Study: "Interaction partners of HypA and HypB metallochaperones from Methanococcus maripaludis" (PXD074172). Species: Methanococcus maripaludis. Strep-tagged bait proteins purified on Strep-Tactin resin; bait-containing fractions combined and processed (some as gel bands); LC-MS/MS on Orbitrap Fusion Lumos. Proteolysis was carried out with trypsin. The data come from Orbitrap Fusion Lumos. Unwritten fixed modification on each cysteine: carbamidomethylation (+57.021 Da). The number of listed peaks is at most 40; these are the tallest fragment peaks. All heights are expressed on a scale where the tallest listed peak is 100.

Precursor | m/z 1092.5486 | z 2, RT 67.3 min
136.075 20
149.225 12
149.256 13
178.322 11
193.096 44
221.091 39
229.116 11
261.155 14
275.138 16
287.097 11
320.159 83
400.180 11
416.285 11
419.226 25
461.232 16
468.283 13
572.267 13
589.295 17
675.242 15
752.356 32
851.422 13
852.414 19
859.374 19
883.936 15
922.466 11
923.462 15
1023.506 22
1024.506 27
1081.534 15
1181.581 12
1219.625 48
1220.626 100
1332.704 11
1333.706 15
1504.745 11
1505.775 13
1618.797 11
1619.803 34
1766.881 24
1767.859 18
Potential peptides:
  GYVVFNGN[Deamidated]LPVTAVYQAENK: 0.60
  GYVVFN[Deamidated]GNLPVTAVYQAENK: 0.35
Protein match: Uncharacterized protein (MMP0991, Q6LYK0)
Organism: Methanococcus maripaludis
Peak identities, taking the likeliest candidate: imm Y = 136.075 | a2 = 193.096 | b2 = 221.091 | internal N[Deamidated]L = 229.116 | y2 = 261.155 | internal NGN[Deamidated] = 287.097 | b3 = 320.159 | internal NGN[Deamidated]L = 400.180 | b4 = 419.226 | y4 = 461.232 | internal PVTAV = 468.283 | y5-NH3 = 572.267 | y5 = 589.295 | y6 = 752.356 | y7 = 851.422 | y8 = 922.466 | y9 = 1023.506 | y9 iso1 = 1024.506 | y11 = 1219.625 | y12 = 1332.704 | y12 iso1 = 1333.706 | y14 = 1504.745 | y15 = 1618.797